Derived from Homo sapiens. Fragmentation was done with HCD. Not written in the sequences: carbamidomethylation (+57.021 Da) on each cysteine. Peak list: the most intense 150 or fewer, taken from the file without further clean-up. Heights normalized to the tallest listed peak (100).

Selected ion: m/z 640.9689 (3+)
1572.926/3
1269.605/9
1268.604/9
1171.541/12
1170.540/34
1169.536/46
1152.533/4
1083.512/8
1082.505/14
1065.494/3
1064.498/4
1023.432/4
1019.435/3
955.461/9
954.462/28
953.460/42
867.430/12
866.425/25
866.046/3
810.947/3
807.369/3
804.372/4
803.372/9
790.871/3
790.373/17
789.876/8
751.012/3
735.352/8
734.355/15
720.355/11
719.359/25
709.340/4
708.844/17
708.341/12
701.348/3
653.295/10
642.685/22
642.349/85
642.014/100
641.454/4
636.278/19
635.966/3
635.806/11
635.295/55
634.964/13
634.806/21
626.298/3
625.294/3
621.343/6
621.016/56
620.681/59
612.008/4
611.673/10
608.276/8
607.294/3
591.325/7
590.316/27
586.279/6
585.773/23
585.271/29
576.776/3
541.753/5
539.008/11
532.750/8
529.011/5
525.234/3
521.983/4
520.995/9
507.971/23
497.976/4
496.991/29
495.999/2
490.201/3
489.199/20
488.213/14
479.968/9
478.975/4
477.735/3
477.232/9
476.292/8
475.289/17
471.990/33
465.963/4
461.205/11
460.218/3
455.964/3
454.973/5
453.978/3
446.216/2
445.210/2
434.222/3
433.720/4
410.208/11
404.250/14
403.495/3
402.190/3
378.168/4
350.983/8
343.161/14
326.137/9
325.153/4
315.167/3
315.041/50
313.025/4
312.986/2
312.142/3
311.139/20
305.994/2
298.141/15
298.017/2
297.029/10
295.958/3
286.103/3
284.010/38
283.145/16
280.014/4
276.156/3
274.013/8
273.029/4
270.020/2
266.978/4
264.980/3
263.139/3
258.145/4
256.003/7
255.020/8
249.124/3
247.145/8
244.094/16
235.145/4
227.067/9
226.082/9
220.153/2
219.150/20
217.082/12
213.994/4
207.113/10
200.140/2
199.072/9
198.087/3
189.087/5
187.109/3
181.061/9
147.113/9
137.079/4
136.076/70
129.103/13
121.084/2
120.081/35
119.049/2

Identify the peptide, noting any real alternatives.
- QDVYFVSESFEDAKEK, very high

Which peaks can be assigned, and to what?
136.076 imm. Y, 635.295 precursor-NH3^3, 1169.536 y10, 953.460 y8, 120.081 imm. F, 1170.540 y10 iso1, 585.271 y10^2, 954.462 y8 iso1, 590.316 y5, 866.425 y7, 719.359 y6, 585.773 y10^2 iso1, 634.806 y11^2, 489.199 b4-NH3, 219.150 int(FV-CO), 311.139 int(YF), 475.289 y4, 708.844 y12^2 iso1, 244.094 b2, 283.145 int(YF-CO), 734.355 b6-H2O, 343.161 b3, 1082.505 y9, 404.250 y3, 488.213 b4-H2O, 129.103 y1-H2O, 634.964 precursor-H2O^3, 217.082 int(SE), 867.430 y7 iso1, 708.341 y12^2, 1171.541 y10 iso2, 720.355 y6 iso1, 410.208 int(VYF), 653.295 b5, 147.113 y1, 199.072 int(SE-H2O), 1268.604 y11, 1269.605 y11 iso1, 477.232 y8^2, 226.082 b2-H2O, 955.461 y8 iso2, 326.137 b3-NH3, 227.067 b2-NH3, 1083.512 y9 iso1, 247.145 int(FV), 476.292 y4 iso1, 789.876 y13^2, 735.352 b6-H2O iso1, 532.750 y9-H2O^2, 591.325 y5 iso1, 586.279 y10^2 iso2, 189.087 int(SE-CO), 541.753 y9^2, 1064.498 y9-H2O, 325.153 b3-H2O, 709.340 y12^2 iso2, 258.145 y2-H2O, 137.079 imm. Y iso1, 378.168 int(DVY), 433.720 y7^2, 235.145 int(VY-CO), 187.109 int(VS), 263.139 int(VY), 626.298 y11-NH3^2, 477.735 y8^2 iso1, 525.234 int(DVYF), 701.348 y6-H2O, 1065.494 y9-H2O iso1, 490.201 b4-NH3 iso1, 315.167 a3, 434.222 y7^2 iso1, 276.156 y2, 312.142 int(YF) iso1, 121.084 imm. F iso1, 200.140 int(AK), 220.153 int(FV-CO) iso1

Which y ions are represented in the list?
y1, y2, y3, y4, y5, y6, y7, y8, y9, y10, y11, y12 and y13.

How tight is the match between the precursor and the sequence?
Calculated m/z: 640.9669; error: +3.1 ppm.

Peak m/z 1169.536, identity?
Assignment for m/z 1169.536: y10, i.e. the last 10 residues (SESFEDAKEK), charge 1+.

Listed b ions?
b2, b3 and b5.